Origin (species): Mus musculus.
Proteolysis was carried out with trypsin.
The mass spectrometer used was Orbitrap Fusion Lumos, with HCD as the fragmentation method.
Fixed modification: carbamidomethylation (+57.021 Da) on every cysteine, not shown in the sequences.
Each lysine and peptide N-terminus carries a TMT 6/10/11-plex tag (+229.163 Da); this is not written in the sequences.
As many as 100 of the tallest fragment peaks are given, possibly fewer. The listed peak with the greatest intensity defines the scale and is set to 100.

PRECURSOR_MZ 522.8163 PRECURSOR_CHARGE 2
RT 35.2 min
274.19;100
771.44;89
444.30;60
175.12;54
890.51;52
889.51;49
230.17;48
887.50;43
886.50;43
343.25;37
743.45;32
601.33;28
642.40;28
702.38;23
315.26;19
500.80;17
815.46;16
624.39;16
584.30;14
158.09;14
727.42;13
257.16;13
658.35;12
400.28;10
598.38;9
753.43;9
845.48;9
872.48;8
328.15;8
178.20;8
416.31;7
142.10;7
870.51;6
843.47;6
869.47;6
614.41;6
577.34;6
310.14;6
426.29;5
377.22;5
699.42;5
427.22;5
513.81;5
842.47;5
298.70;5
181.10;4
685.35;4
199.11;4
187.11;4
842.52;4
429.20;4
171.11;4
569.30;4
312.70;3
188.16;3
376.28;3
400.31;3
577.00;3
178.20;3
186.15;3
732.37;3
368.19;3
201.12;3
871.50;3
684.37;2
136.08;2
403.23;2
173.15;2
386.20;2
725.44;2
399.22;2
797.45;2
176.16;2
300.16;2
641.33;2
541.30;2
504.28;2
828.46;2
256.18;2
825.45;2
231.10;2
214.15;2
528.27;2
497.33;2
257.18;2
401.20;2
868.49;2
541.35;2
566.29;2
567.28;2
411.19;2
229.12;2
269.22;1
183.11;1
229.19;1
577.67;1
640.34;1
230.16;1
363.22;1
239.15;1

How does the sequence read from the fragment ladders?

Taking the precursor at m/z 522.8163 with its charge of 2+, we get a neutral mass of 1043.618 Da.

y series from the C-terminal end, starting value H2O + H+ (19.018):
y1 175.12: +156.10 = R
y2 274.19: +99.07 = V
y3 403.23: +129.04 = E
y4 504.28: +101.05 = T
y5 601.33: +97.05 = P
y6 702.38: +101.05 = T
Spacing between the final y ion and MH+: 342.25 = L/I with the terminal +229.16

b series, reading in from the N-terminus, initial value a proton (1.007):
b1 343.25: +342.24 = L/I with the terminal +229.16
b2 444.30: +101.05 = T
b3 541.35: +97.05 = P
b4 642.40: +101.05 = T
b5 771.44: +129.04 = E
b6 870.51: +99.07 = V
Final b -> MH+ less water: 156.10 = R

Peptide: LTPTEVR | calculated mass: 1043.618 Da. These steps cannot tell L from I.

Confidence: almost certain
Peak labels:
ion	m/z
y1	175.12
y2	274.19
y3	403.23
y4	504.28
y5	601.33
y6	702.38
b1	343.25
b2	444.30
b3	541.35
b4	642.40
b5	771.44
b6	870.51
y1-NH3	158.09
y2-H2O	256.18
y2-NH3	257.16
y3-NH3	386.20
y5-NH3	584.30
y6-H2O	684.37
y6-NH3	685.35
b2-H2O	426.29
b4-H2O	624.39
b5-H2O	753.43
a1	315.26
a2	416.31
a4	614.41
a5	743.45
a6	842.52
p-H2O 2+	513.81
int. TP-CO	171.11
int. TP-H2O	181.10
int. TP	199.11
int. EV-CO	201.12
int. EV	229.12
int. TE	231.10
int. TPT	300.16
int. PTE-H2O	310.14
int. PTE	328.15
int. PTEV	427.22
int. TPTE	429.20
intact tag	230.17